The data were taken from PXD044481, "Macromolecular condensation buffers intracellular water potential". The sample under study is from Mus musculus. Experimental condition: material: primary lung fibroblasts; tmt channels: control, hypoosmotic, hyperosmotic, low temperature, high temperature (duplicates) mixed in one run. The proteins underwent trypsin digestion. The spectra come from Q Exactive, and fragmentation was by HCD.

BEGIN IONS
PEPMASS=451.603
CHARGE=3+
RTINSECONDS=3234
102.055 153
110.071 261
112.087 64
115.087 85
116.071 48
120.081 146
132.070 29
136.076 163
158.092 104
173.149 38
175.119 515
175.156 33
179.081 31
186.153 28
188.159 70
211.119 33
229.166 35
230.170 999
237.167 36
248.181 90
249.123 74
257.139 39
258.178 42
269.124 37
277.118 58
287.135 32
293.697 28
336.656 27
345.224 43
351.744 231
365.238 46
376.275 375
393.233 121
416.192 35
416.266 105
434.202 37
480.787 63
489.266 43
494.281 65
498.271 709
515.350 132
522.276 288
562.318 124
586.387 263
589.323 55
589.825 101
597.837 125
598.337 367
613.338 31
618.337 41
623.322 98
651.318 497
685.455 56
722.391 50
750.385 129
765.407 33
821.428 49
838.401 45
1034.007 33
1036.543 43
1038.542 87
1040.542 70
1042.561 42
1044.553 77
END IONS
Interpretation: [TMT6plex]-YEEVARK[TMT6plex]
ID confidence: confident
Elemental formula: C55[13C]8H103N13[15N]2O17 | Share of listed intensity explained: 51% | Bonds covered: 6 of 6 | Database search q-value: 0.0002 | Residues the ladder does not order: none
Fragment matches:
| m/z | ion |
|---|---|
| 102.055 | imm E |
| 112.087 | imm R-NH3 |
| 136.076 | imm Y |
| 230.170 | tag ion |
| 258.178 | y2-NH3 2+ |
| 293.697 | y3-NH3 2+ |
| 351.744 | y4 2+ |
| 365.238 | a1 |
| 376.275 | y1 |
| 393.233 | b1 |
| 416.266 | y5 2+ |
| 480.787 | y6 2+ |
| 489.266 | b6 2+ |
| 494.281 | a2 |
| 515.350 | y2-NH3 |
| 522.276 | b2 |
| 586.387 | y3-NH3 |
| 623.322 | a3 |
| 651.318 | b3 |
| 685.455 | y4-NH3 |
| 722.391 | a4 |
| 750.385 | b4 |
| 821.428 | b5 |